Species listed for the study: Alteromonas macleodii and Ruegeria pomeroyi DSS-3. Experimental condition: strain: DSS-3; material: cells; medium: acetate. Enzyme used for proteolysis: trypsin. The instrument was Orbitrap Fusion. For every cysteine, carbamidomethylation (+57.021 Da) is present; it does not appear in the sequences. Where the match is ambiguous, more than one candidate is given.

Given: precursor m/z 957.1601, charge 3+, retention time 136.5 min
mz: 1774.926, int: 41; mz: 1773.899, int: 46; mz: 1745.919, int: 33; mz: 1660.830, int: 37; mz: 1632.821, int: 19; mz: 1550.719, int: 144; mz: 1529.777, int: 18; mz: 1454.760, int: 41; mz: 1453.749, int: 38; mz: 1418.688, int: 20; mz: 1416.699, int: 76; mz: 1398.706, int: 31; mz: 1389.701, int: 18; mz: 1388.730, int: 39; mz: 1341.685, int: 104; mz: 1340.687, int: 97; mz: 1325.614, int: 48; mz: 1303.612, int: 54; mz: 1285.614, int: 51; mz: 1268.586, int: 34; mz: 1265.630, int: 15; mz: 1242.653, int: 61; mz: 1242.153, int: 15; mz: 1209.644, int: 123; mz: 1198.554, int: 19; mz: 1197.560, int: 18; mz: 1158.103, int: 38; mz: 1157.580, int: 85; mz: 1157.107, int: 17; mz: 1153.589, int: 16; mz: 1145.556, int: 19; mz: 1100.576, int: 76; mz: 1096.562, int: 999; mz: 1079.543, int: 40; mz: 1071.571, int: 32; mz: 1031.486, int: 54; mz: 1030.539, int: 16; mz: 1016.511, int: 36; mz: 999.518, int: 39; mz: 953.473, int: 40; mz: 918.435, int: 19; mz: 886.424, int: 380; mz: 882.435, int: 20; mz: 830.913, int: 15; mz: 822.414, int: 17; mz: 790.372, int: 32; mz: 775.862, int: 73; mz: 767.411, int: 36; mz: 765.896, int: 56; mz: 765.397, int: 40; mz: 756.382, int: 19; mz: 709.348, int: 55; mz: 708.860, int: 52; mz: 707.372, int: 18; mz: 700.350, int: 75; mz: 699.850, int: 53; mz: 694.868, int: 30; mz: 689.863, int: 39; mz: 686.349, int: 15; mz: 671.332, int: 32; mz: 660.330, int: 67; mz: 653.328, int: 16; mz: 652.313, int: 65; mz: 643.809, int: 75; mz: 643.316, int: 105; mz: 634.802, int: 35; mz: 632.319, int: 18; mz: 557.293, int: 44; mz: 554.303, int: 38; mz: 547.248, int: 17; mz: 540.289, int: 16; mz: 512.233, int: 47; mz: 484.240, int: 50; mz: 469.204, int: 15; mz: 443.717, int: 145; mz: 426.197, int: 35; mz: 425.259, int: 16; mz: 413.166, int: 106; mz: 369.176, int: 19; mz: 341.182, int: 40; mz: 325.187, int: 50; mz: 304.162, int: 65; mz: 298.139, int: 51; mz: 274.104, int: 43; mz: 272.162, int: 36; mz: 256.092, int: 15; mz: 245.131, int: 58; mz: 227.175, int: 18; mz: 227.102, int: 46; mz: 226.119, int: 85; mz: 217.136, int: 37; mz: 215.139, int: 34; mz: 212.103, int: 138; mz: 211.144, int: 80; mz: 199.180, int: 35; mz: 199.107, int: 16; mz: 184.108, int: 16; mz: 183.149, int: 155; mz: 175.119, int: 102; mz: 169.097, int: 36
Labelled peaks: no ion series assigned
Likeliest peptide: no confident match
Observed mass: 2868.458 Da